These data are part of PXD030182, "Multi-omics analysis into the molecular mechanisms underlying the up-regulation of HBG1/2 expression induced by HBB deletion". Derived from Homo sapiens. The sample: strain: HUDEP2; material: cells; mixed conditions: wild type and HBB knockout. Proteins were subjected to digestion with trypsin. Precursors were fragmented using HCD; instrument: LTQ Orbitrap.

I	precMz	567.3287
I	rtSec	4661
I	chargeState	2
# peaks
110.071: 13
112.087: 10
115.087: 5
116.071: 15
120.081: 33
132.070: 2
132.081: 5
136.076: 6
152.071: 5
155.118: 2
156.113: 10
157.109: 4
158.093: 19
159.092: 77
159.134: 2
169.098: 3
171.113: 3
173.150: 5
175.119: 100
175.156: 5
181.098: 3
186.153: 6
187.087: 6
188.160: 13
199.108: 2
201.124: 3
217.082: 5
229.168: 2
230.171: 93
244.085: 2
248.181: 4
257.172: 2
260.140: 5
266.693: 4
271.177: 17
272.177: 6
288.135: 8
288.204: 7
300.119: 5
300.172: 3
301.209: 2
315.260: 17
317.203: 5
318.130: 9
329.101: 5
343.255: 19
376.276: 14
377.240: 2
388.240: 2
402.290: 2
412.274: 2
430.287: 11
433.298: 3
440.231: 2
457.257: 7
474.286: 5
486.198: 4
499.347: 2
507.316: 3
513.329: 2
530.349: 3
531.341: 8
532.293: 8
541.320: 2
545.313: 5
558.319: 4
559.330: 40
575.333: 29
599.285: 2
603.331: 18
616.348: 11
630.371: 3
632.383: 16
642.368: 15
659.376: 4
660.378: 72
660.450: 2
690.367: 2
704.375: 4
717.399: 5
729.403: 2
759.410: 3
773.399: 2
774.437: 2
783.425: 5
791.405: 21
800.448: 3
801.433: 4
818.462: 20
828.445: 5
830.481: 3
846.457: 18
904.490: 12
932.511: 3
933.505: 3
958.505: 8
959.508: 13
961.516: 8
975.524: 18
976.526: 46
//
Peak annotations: imm R-NH3 = 112.087, y1-H2O = 157.109, y1-NH3 = 158.093, imm W = 159.092, y1 = 175.119, internal-SE = 217.082, whole tag = 230.171, internal-TW-CO = 260.140, y2-NH3 = 271.177, internal-WL-CO = 272.177, internal-TW = 288.135, y2 = 288.204, internal-SET-H2O = 300.119, internal-WL = 300.172, a1 = 315.260, internal-SET = 318.130, b1 = 343.255, a2 = 402.290, b2-H2O = 412.274, b2 = 430.287, y3-NH3 = 457.257, y3 = 474.286, b3-H2O = 541.320, b3 = 559.330, y4 = 575.333, a4 = 632.383, b4-H2O = 642.368, b4 = 660.378, y5 = 704.375, y6-H2O = 773.399, y6 = 791.405, a5 = 818.462, b5-H2O = 828.445, b5 = 846.457
Peptide call: (+229.16)-LSETWLR
Probability correct: 99%
PTMs: a TMT 6/10/11-plex tag on the N-terminus | Molecular formula: C49[13C]4H85N12[15N]O14 | Theoretical neutral mass: 1132.6443 Da | Error: -1.3 ppm | Share of listed intensity explained: 62% | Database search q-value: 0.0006 | Source protein: tRNA (adenine(58)-N(1))-methyltransferase non-catalytic subunit TRM6 (TRMT6, Q9UJA5) | Observed mass: 1132.643 Da